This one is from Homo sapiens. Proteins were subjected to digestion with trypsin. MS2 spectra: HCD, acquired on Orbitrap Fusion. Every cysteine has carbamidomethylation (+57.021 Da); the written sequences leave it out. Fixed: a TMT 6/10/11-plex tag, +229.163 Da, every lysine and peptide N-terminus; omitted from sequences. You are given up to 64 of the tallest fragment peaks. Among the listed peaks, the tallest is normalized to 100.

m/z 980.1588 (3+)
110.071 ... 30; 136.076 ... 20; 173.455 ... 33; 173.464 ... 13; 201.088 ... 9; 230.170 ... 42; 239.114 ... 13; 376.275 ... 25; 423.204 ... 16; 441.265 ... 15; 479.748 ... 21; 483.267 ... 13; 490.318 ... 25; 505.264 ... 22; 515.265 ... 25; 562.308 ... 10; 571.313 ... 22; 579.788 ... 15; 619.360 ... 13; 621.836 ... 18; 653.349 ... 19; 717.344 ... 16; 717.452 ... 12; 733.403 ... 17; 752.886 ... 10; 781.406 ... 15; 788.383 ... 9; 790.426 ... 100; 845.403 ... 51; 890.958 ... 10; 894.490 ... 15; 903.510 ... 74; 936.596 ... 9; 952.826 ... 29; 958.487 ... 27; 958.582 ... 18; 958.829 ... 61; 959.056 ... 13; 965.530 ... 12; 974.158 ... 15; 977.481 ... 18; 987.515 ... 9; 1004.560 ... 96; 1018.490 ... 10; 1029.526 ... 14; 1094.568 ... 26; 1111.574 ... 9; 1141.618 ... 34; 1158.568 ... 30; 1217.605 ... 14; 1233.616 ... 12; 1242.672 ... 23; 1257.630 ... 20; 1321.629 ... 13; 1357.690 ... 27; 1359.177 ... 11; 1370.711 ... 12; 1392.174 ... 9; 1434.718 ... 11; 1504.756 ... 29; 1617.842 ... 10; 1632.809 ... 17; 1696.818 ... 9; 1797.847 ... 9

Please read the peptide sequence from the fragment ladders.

Precursor at m/z 980.1588 and 3+, hence neutral mass 2937.455 Da.

y series read C-terminus first; origin at water plus a proton (19.018):
y1 376.275: +357.257 = K(+229.16)
y2 490.318: +114.043 = N
y3 619.360: +129.042 = E
y4 733.403: +114.043 = N
y5 790.426: +57.023 = G
y6 903.510: +113.084 = L/I
y7 1004.560: +101.050 = T
y8 1141.618: +137.058 = H
y9 1242.672: +101.054 = T
y10 1357.690: +115.018 = D
y11 1504.756: +147.066 = F
y12 1617.842: +113.086 = L/I
Delta (MH+ - last y): 1320.62 = a stretch of undetermined residues

Starting from a proton (1.007), the b series reads from the N-terminus:
b(n) 505.264: +504.257 = a gap that could be M(+15.99) + Q, after taking off the terminal +229.16
b(n) 717.344: +212.080 = a gap that could be D + P
b(n) 788.383: +71.039 = A
b(n) 845.403: +57.020 = G
b(n) 958.487: +113.084 = L/I
b(n) 1029.526: +71.039 = A
b(n) 1158.568: +129.042 = E
b(n) 1321.629: +163.061 = Y
b(n) 1434.718: +113.089 = L/I
b(n) 1696.818: +262.100 = a gap that could be D + F, or M + M
b(n) 1797.847: +101.029 = T

From these steps alone: <gap 504.257><gap 212.080>AGLAEYLFDTHTLGNENK. Read L as L or I.

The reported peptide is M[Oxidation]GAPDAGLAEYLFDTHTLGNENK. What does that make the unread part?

Gap 504.257 -> [TMT6plex]-M[Oxidation]GA (504.257)
Gap 212.080 -> PD (212.080)
The peptide's calculated mass is 2937.458 Da.

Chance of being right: 99%
Annotation: Imm-H = 110.071 | Imm-Y = 136.076 | int AE = 201.088 | cleaved tag = 230.170 | int TH = 239.114 | y1 = 376.275 | b3-CH4SO = 441.265 | y2 = 490.318 | b3 = 505.264 | y8-H2O²⁺ = 562.308 | y8²⁺ = 571.313 | y3 = 619.360 | y9²⁺ = 621.836 | b5-CH4SO = 653.349 | b5 = 717.344 | y4 = 733.403 | y11²⁺ = 752.886 | b7-CH4SO = 781.406 | b6 = 788.383 | y5 = 790.426 | b7 = 845.403 | y13²⁺ = 890.958 | b8-CH4SO = 894.490 | y6 = 903.510 | b8 = 958.487 | prec-CH4SO³⁺ = 958.829 | b9-CH4SO = 965.530 | prec-H2O³⁺ = 974.158 | y7 = 1004.560 | b17²⁺ = 1018.490 | b9 = 1029.526 | b10-CH4SO = 1094.568 | y18²⁺ = 1111.574 | y8 = 1141.618 | b10 = 1158.568 | y20²⁺ = 1217.605 | y9 = 1242.672 | b11-CH4SO = 1257.630 | b11 = 1321.629 | y10 = 1357.690 | b12-CH4SO = 1370.711 | b12 = 1434.718 | y11 = 1504.756 | y12 = 1617.842 | b14-CH4SO = 1632.809 | b14 = 1696.818 | b15 = 1797.847